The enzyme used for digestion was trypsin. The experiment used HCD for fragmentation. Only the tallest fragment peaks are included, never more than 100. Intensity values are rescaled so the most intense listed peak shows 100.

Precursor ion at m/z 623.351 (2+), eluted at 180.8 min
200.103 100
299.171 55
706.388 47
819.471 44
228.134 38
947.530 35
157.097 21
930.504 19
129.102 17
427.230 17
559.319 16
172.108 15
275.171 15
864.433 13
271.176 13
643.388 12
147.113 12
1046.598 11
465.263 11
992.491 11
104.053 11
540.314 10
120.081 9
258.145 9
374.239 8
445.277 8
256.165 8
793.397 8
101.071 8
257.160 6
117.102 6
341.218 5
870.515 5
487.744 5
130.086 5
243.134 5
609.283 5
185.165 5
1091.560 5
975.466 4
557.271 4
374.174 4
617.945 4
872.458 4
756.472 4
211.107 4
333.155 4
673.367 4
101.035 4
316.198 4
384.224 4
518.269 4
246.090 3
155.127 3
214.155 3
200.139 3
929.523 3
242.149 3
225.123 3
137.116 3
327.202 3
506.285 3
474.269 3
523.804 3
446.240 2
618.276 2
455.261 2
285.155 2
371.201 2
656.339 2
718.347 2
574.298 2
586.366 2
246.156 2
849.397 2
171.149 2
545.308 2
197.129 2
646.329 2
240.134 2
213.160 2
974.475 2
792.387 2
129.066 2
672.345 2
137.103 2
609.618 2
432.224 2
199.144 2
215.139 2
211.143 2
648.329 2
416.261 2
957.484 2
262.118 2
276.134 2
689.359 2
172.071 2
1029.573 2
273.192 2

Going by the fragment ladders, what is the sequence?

A neutral mass of 1244.687 Da follows from the precursor at m/z 623.351 with charge 2+.

y series, C-terminal end first, starting from the mass of water plus a proton (19.018):
y1 147.113: +128.095 = K
y2 275.171: +128.058 = Q
y3 374.239: +99.068 = V
y4 445.277: +71.038 = A
y5 559.319: +114.042 = N
y6 706.388: +147.069 = F
y7 819.471: +113.083 = L/I
y8 947.530: +128.059 = Q
y9 1046.598: +99.068 = V
Last y ion to MH+: 199.10 = a mass that would fit A + Q

Reading the b ions from the N-terminus, with a proton (1.007) as the start:
b1 101.035: +100.028 = G with the terminal +43.01
b2 200.103: +99.068 = V
b3 299.171: +99.068 = V
b4 427.230: +128.059 = Q
b5 540.314: +113.084 = L/I
b? 872.458: +332.144 = a gap, left open
Subtracting water and the last b ion from MH+: 355.23 = a gap, left open

(carb)-GVVQLFNAVQK matches; calculated mass 1244.688 Da. The mass differences alone cannot distinguish L from I.

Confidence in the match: firm, 99%
Fragment ions: 200.103 -> b2, 299.171 -> b3, 706.388 -> y6, 819.471 -> y7, 228.134 -> internal VQ, 947.530 -> y8, 930.504 -> y8-17, 129.102 -> y1-18, 427.230 -> b4, 559.319 -> y5, 172.108 -> a2, 275.171 -> y2, 271.176 -> a3, 147.113 -> y1, 1046.598 -> y9, 540.314 -> b5, 120.081 -> imm. F, 258.145 -> y2-17, 374.239 -> y3, 445.277 -> y4, 101.071 -> imm. Q, 257.160 -> y2-18, 341.218 -> internal VQL, 130.086 -> y1-17, 872.458 -> b8, 333.155 -> internal FNA, 101.035 -> b1, 214.155 -> internal QL-28, 200.139 -> internal VQ-28, 242.149 -> internal QL, 327.202 -> internal VVQ, 474.269 -> y8^2+, 523.804 -> y9^2+, 446.240 -> internal LFNA, 285.155 -> internal NAV, 171.149 -> internal VV-28, 432.224 -> internal FNAV, 199.144 -> internal VV, 262.118 -> internal FN, 689.359 -> y6-17, 1029.573 -> y9-17